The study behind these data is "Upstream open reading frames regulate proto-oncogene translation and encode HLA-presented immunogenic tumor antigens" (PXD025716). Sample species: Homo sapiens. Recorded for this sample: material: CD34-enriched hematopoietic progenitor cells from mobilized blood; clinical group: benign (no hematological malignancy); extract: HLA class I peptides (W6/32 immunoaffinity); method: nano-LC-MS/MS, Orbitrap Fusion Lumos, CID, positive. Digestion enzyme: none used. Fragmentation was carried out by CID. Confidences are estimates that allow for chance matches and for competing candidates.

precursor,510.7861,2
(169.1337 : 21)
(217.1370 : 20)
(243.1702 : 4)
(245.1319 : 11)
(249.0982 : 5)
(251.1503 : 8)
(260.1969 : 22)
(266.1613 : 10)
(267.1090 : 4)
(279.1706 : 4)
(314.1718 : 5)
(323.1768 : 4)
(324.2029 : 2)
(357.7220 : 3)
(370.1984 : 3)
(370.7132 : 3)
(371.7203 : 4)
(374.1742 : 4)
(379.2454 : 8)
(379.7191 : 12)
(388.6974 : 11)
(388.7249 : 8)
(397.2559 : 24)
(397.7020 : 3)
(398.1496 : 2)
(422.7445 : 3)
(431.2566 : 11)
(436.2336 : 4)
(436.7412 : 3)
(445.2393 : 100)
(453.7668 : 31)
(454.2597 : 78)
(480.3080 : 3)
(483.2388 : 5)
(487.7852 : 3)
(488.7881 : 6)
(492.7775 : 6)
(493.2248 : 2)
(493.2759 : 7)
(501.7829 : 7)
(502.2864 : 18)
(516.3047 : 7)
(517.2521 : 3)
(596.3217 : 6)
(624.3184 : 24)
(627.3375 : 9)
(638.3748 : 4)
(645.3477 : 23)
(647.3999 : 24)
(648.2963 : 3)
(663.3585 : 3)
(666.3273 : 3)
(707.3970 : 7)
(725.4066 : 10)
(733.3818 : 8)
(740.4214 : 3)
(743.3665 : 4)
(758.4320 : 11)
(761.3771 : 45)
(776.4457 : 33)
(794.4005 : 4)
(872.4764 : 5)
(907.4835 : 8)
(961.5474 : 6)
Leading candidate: LMEHIHKL
Chance of being right: 99%
Formula: C46H77N13O11S; Precursor mass error: -1.0 ppm; Explained intensity: 58%; Cleavages seen: 6 of 7; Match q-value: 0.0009; Taxon: Homo sapiens; Precursor neutral mass: 1019.558 Da; Residues the ladder does not order: H4-I5
What each peak is:
217.1370	a2
243.1702	y2-NH3
245.1319	b2
249.0982	internal EH-H2O
251.1503	internal HI
260.1969	y2
266.1613	internal HK
267.1090	internal EH
324.2029	y5^2
374.1742	b3
379.2454	y3-H2O
379.7191	y6-H2O^2
388.7249	y6^2
397.2559	y3
398.1496	internal MEH
436.2336	b7-H2O^2
445.2393	b7^2
493.2248	b4-H2O
501.7829	prec-H2O^2
516.3047	internal HIHK
517.2521	internal EHIH
596.3217	a5
624.3184	b5
647.3999	y5
733.3818	a6
743.3665	b6-H2O
758.4320	y6-H2O
761.3771	b6
776.4457	y6
907.4835	y7